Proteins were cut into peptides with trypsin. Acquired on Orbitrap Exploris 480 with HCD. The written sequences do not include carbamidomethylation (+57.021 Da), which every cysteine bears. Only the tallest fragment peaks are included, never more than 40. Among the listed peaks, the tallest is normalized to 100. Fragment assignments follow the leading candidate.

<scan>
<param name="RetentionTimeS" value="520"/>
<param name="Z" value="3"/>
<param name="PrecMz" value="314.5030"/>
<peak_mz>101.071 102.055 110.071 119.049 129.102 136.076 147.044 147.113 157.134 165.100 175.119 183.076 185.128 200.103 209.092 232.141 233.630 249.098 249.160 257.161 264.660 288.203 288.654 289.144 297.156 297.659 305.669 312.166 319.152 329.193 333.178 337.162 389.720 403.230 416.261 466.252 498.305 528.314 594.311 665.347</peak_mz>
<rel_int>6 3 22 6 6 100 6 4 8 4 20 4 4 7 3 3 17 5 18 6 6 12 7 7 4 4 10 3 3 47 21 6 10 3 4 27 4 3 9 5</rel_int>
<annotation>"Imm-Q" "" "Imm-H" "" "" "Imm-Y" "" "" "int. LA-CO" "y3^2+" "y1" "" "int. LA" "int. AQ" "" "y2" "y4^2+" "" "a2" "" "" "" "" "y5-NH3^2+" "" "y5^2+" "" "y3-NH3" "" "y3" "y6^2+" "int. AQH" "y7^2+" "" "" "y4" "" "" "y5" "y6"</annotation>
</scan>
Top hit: YLAQHPGR 99%
Molecular formula: C42H64N14O11
Precursor error: -0.8 ppm
Residues the ladder does not order: none